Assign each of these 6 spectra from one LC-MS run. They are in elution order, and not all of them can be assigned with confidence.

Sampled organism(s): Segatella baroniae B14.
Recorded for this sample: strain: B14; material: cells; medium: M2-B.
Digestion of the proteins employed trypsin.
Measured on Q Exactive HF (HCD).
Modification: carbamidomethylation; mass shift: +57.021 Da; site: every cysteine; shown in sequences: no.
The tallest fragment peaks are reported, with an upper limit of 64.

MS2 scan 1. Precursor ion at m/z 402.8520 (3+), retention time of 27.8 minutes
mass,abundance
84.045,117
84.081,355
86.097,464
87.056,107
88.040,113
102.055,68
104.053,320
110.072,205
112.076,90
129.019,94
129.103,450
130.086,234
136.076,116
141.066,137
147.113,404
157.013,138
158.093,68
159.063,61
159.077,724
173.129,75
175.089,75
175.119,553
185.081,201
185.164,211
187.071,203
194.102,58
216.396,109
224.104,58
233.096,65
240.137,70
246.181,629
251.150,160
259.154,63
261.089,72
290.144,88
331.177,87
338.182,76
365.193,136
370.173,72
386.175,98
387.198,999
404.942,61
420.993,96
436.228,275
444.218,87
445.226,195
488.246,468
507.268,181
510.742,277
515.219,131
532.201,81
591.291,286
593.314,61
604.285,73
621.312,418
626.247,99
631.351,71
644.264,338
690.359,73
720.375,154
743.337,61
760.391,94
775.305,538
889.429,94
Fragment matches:
159.077 a2
246.181 y2
129.103 y1-H2O
147.113 y1
84.081 K-NH3 immonium
104.053 M immonium
510.742 y9^2
130.086 y1-NH3
187.071 b2
445.226 y8^2
84.045 E-H2O immonium
88.040 a1
386.175 internal GRGD
760.391 y7
889.429 y8
631.351 y6
102.055 E immonium
Candidate: DAMEEGRGDVK (fairly high)
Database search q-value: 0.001
Another precursor seems to contribute: LHNAANVTPDR, 3+, precursor 403.21. Ions: y1 175.119, b2 251.150, y2 290.144, b3 365.193, y3 387.198, b4 436.228, y4 488.246, b5 507.268, b6 621.312, b7 720.375

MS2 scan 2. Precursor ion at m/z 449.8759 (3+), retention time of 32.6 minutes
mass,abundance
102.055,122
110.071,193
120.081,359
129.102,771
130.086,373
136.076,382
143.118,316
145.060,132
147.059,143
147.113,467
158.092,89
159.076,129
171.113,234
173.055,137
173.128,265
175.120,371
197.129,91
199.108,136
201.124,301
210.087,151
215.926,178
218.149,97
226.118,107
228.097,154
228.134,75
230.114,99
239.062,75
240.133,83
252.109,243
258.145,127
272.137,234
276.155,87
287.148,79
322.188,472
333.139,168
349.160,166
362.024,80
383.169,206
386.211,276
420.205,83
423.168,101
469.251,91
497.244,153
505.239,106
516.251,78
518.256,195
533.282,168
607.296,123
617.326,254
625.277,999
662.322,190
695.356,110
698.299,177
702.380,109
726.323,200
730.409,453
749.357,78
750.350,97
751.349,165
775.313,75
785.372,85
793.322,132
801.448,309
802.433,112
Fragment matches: nothing assigned
Candidate: unidentified

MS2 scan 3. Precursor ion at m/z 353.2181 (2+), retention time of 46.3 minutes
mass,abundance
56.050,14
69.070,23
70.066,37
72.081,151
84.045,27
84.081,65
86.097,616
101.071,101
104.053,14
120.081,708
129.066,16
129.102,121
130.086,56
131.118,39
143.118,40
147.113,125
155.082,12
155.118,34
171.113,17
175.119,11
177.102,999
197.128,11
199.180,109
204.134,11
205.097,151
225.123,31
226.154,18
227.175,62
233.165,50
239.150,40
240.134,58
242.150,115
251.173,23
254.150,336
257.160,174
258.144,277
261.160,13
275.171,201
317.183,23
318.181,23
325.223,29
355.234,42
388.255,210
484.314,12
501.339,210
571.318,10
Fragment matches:
147.113 y1
129.102 y1-H2O
84.081 K-NH3 immonium
130.086 y1-NH3
317.183 b3
261.160 y3
204.134 y2
Candidate: STKKGGK (low)

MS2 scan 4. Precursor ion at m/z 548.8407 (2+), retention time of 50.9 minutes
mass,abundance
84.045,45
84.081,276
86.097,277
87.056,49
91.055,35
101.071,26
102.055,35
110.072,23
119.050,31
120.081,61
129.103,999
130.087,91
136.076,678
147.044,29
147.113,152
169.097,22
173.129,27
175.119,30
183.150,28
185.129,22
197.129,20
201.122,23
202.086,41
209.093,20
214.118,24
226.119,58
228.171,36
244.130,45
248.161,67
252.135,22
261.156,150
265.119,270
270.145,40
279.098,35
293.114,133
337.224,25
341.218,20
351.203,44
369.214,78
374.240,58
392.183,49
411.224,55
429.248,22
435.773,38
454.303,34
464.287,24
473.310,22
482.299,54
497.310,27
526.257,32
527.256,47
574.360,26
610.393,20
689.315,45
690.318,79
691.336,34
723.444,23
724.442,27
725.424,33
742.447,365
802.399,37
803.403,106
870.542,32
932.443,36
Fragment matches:
129.103 y1-H2O
86.097 L/I immonium
84.081 K-NH3 immonium
147.113 y1
261.156 y2
130.087 y1-NH3
374.240 y3
87.056 N immonium
244.130 y2-NH3
228.171 b2
723.444 b7
Candidate: VKPGILDLNK (low)

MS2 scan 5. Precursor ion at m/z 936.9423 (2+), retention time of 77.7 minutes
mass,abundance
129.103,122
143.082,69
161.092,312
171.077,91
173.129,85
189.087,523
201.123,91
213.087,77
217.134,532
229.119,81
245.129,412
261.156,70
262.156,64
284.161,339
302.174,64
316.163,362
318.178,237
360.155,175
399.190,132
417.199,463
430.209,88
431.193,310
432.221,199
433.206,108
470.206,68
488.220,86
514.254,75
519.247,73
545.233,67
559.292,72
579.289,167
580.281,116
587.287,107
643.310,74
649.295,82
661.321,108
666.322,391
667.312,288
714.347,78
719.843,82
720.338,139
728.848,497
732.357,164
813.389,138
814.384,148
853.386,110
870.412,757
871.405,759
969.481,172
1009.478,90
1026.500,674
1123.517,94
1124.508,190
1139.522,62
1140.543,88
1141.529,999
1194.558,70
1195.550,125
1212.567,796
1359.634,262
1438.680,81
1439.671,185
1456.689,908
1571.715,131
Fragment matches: nothing assigned
Candidate: unidentified
Part of the spectrum fits: TSLDPFANGVGFSFNGNK, 2+, precursor 936.45. Ions: b2 189.087, y2 261.156, y3 318.178, b4 417.199, y4 432.221, b5 514.254, y5 579.289, b6 661.321, y6 666.322, b7 732.357, y7 813.389, y8 870.412, y9 969.481, y10 1026.500, y11 1140.543

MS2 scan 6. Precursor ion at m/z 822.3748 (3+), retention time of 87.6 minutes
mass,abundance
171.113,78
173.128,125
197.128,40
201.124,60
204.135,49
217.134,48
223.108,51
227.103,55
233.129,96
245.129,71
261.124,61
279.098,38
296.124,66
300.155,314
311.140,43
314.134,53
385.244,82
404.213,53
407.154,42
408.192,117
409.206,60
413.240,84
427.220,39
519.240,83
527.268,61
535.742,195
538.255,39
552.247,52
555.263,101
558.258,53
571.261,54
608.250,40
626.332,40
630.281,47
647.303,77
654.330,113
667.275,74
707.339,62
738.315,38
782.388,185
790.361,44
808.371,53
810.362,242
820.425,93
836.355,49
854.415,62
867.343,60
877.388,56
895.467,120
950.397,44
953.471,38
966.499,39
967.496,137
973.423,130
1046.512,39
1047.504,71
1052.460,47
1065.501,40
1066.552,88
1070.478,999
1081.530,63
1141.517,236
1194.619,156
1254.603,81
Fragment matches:
173.128 a2
1047.504 b10-H2O
201.124 b2
877.388 b8-H2O
808.371 b7
223.108 y2
790.361 b7-H2O
1065.501 b10
Candidate: TVTDYLDSIGVEPESIMYDNFG (low)